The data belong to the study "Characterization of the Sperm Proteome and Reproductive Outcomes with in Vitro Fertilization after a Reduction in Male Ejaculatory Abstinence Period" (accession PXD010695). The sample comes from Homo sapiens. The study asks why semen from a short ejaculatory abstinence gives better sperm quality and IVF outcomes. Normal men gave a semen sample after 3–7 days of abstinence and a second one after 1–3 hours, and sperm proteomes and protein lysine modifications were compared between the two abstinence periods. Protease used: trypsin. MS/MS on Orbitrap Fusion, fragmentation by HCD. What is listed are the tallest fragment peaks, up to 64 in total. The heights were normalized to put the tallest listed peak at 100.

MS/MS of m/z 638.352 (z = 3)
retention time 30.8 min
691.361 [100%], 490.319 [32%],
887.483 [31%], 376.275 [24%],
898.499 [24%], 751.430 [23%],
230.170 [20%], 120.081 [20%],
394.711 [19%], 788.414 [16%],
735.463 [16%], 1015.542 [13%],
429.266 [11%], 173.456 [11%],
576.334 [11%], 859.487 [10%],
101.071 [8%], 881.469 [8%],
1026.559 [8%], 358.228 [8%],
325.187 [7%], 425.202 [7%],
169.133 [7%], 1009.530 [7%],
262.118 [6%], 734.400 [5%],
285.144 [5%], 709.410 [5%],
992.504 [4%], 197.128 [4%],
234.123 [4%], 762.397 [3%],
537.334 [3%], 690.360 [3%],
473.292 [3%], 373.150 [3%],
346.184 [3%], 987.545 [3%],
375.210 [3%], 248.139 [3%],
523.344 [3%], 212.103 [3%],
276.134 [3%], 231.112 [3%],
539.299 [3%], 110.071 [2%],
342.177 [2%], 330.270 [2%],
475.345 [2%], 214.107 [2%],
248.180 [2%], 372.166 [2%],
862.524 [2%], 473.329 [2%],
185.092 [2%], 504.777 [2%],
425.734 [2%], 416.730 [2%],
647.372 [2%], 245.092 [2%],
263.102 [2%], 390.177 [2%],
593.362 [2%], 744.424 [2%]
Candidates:
- [TMT6plex]-QAFDPVQFNFNK[TMT6plex] - 99%
Theoretical neutral mass: 1912.0249 Da
Taxon: Homo sapiens
Neutral mass: 1912.034 Da
Fragment matches:
Imm-Q 101.07
Imm-F 120.08
int. PV-CO 169.13
int. PV 197.13
tag ion 230.17
int. FN-CO 234.12
int. QF-CO 248.14
int. FN 262.12
int. FD 263.10
int. QF 276.13
int. PVQ 325.19
b1+ 358.23
y1+ 376.28
int. QFN 390.18
b2+ 429.27
y2-NH3+ 473.29
y2+ 490.32
b3+ 576.33
b4+ 691.36
y4-NH3+ 734.40
y4+ 751.43
b5+ 788.41
a6+ 859.49
y5-NH3+ 881.47
b6+ 887.48
y5+ 898.50
a7+ 987.55
y6-NH3+ 1009.53
b7+ 1015.54
y6+ 1026.56